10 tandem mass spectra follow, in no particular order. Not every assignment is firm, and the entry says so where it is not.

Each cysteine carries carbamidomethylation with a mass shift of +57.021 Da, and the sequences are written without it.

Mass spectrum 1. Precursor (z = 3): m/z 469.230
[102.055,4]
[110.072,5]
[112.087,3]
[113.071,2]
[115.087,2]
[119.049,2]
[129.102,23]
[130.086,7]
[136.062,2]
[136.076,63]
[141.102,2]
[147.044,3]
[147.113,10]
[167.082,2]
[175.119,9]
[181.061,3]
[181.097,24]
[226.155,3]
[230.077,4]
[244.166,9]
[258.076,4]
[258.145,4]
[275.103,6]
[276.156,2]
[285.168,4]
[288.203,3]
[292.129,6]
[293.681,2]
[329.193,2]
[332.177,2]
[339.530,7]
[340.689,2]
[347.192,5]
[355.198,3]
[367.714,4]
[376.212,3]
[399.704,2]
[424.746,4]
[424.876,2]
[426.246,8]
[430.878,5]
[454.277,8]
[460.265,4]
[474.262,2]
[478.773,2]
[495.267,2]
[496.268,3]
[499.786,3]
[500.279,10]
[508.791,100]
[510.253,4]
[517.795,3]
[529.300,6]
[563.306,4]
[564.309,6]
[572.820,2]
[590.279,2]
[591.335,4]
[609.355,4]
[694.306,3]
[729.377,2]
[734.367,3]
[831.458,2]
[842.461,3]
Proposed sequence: YQPATRHPS(ph)LR - highly likely, 85%; else YQPAT(ph)RHPSLR - less likely, 10%
Same sequence; the site is what is uncertain.
Theoretical neutral mass: 1404.6663 Da | Cleavages seen: 3 of 10 | Neutral mass: 1404.668 Da
Ions assigned (first sequence): 175.119 y1, 288.203 y2, 292.129 b2, 454.277 y4-98, 591.335 y5-98, 424.746 y7-98^2, 460.265 y8-98^2, 508.791 y9-98^2, 572.820 y10-98^2, 275.103 b2-17, 329.193 internal ATR, 426.246 internal PATR, 563.306 internal PATRH, 110.072 imm. H, 112.087 imm. R-17, 136.076 imm. Y

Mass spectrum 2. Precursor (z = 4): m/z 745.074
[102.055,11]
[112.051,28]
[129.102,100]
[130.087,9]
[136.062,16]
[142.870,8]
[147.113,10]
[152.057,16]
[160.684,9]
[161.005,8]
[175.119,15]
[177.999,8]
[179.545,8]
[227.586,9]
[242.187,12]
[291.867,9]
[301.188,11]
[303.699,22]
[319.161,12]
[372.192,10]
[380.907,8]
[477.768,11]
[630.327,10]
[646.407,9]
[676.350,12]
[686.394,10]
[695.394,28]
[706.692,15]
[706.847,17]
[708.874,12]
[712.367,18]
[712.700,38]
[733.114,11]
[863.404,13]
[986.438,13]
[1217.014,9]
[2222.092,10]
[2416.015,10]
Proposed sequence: unknown
Neutral mass: 2976.267 Da

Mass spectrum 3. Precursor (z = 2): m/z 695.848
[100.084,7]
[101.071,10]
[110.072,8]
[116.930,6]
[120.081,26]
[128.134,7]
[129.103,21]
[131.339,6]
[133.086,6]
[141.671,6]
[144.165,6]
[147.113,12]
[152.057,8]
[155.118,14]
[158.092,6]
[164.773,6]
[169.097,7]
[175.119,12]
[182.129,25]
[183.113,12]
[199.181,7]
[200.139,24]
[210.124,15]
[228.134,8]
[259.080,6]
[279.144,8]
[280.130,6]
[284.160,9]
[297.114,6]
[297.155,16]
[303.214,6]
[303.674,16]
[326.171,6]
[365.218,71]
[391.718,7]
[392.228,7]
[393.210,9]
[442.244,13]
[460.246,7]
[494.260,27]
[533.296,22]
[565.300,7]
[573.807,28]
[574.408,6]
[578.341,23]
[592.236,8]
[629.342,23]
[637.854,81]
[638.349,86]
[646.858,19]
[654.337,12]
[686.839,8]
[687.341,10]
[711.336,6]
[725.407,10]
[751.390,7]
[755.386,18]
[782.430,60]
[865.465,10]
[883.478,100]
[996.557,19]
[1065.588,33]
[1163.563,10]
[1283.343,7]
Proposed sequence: QVS(ph)ITGFFQRK - almost certain, 99%
Theoretical neutral mass: 1389.6806 Da | Cleavages seen: 8 of 10 | Neutral mass: 1389.681 Da
Ions assigned: 147.113 y1, 303.214 y2, 578.341 y4, 725.407 y5, 782.430 y6, 391.718 y6^2, 883.478 y7, 442.244 y7^2, 996.557 y8, 1163.563 y9, 228.134 b2, 129.103 y1-18, 865.465 y7-18, 1065.588 y9-98, 533.296 y9-98^2, 210.124 b2-18, 297.155 b3-98, 592.236 b5-17, 573.807 b10-98^2, 101.071 a1, 200.139 a2, 646.858 parent-98^2, 686.839 parent-18^2, 687.341 parent-17^2, 120.081 imm. F

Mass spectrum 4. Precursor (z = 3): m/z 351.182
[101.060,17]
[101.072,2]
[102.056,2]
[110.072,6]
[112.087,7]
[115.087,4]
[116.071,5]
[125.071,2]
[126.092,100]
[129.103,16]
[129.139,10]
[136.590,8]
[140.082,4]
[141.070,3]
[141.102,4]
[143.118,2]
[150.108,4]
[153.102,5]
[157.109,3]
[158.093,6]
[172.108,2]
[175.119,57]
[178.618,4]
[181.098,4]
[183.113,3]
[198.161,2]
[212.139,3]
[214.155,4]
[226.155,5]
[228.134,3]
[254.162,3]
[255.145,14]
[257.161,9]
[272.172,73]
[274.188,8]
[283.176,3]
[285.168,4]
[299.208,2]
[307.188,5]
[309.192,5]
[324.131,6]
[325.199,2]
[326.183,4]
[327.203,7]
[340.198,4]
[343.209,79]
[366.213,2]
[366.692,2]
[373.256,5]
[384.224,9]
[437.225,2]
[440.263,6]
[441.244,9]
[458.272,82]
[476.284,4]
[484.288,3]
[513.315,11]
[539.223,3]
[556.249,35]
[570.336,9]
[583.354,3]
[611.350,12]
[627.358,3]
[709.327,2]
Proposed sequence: none found
Neutral mass: 1050.524 Da

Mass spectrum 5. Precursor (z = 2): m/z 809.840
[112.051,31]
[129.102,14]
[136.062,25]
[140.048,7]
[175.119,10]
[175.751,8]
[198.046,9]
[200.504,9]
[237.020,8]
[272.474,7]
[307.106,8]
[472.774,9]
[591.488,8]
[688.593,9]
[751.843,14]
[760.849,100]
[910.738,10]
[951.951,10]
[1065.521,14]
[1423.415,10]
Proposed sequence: none found
Neutral mass: 1617.665 Da

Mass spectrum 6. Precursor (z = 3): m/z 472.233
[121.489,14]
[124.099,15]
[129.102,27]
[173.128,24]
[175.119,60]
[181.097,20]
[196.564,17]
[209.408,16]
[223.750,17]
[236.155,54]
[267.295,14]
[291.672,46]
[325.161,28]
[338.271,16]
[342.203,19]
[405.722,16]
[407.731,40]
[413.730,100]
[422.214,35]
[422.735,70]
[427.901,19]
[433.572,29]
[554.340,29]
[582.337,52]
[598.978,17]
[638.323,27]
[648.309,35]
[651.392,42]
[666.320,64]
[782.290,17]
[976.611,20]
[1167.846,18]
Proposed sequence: no reliable match
Neutral mass: 1413.677 Da

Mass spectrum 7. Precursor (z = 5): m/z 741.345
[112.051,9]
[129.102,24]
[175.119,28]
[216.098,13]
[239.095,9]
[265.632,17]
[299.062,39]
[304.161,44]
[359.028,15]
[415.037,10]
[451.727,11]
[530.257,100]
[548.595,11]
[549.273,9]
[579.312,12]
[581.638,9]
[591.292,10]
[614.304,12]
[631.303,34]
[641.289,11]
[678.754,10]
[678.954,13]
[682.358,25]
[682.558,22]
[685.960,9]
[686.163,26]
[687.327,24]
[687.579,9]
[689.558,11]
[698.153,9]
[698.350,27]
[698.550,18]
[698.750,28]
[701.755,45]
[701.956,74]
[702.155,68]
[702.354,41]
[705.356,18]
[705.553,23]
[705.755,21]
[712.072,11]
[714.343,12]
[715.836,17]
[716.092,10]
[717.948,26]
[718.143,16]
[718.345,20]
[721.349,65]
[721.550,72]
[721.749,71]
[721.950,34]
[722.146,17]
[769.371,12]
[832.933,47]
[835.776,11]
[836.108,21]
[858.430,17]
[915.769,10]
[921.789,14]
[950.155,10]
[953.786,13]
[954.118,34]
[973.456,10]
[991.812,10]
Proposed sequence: none found
Neutral mass: 3701.689 Da

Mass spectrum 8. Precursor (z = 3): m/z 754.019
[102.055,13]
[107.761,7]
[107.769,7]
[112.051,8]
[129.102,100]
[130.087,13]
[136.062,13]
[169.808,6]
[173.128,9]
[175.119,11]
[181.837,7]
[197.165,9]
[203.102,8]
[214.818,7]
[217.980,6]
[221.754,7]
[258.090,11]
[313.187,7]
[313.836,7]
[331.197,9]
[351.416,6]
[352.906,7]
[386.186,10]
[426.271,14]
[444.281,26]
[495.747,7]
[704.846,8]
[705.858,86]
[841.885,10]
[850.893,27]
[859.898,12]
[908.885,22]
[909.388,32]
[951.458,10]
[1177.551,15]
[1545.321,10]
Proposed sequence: no reliable match
Neutral mass: 2259.035 Da

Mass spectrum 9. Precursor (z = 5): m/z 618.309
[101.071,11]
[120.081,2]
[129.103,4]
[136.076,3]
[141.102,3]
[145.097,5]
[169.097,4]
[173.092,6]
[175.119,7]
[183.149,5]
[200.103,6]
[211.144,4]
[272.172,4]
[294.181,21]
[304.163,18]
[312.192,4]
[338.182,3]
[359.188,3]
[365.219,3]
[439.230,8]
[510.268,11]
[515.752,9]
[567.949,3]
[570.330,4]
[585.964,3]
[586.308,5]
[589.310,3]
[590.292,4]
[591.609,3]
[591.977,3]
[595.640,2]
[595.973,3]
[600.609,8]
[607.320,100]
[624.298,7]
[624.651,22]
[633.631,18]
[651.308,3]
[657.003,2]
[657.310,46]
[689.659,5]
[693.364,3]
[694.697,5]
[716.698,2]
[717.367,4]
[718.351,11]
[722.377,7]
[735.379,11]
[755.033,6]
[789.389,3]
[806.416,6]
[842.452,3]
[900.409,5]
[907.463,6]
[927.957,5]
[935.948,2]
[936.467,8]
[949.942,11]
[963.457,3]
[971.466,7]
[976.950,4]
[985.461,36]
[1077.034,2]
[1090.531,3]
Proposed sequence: not identified
Neutral mass: 3086.509 Da

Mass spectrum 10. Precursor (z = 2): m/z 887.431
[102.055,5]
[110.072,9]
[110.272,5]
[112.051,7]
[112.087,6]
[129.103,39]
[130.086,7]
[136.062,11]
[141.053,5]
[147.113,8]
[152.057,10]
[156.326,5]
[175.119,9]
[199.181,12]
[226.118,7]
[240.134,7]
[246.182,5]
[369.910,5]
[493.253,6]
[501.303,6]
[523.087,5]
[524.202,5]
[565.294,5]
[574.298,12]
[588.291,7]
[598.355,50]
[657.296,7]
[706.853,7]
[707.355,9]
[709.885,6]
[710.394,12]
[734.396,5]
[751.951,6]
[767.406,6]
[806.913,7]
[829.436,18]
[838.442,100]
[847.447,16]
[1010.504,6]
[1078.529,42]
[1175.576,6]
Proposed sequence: none found
Neutral mass: 1772.847 Da

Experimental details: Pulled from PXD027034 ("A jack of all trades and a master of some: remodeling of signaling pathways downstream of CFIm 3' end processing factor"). This one is from Homo sapiens. The instrument in this experiment was Q Exactive HF.